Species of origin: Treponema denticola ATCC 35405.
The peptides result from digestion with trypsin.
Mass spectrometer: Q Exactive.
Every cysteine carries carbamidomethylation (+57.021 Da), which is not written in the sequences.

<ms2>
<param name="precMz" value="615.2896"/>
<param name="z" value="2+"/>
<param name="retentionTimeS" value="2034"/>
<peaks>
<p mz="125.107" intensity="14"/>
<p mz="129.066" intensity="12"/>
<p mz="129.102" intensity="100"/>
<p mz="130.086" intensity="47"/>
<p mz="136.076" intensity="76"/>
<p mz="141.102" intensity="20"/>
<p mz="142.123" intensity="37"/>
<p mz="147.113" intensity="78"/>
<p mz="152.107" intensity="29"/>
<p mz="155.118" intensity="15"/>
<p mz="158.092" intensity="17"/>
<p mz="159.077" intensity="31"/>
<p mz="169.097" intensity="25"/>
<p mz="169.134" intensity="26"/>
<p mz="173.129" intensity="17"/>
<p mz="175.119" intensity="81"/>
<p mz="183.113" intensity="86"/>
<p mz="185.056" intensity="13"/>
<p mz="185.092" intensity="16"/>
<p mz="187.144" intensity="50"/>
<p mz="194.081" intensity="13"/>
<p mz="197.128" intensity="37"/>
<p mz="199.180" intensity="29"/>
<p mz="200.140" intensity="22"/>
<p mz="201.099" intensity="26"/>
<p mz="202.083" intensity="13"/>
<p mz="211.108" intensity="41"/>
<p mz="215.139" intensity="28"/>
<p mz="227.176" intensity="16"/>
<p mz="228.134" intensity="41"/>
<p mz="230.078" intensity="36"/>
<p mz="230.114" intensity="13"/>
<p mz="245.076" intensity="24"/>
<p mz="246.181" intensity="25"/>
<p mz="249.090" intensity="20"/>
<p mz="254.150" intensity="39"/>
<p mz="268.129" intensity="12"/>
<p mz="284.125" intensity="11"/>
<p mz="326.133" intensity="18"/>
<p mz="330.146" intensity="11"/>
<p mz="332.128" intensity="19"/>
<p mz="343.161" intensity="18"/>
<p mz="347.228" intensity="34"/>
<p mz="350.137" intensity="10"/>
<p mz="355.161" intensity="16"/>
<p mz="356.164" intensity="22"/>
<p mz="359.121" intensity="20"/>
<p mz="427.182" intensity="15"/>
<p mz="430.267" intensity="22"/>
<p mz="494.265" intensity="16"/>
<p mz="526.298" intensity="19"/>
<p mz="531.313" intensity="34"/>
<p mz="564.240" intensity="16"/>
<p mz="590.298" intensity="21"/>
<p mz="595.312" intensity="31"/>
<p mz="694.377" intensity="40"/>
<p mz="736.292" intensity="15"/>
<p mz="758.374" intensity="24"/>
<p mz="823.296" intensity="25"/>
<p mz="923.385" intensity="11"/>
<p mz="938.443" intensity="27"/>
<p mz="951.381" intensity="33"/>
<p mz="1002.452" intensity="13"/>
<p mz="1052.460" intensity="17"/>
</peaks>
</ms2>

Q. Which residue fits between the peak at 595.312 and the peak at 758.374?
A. A gap of 163.062 fits tyrosine (Y), residue mass 163.063.

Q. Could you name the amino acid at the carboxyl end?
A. Lysine, symbol K.

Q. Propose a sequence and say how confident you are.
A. LNDEYTM[+15.9949]TVK (near certain)

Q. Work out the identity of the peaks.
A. 147.113: y1+ +K, 246.181: y2+ +V, 347.228: y3+ +T, 494.265: y4+ +M[+15.9949], 595.312: y5+ +T, 758.374: y6+ +Y, 1002.452: y8+ +DE, 228.134: b2+ +LN, 343.161: b3+ +D, 129.102: y1-H2O+, 130.086: y1-NH3+, 430.267: y4-CH4SO+, 531.313: y5-CH4SO+, 694.377: y6-CH4SO+, 938.443: y8-CH4SO+, 211.108: b2-NH3+, 326.133: b3-NH3+, 200.140: a2+, 332.128: TM[+15.9949]T-H2O internal, 350.137: TM[+15.9949]T internal, 359.121: NDE internal, 136.076: Y immonium

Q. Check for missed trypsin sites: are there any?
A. No.

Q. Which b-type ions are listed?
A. b2 and b3.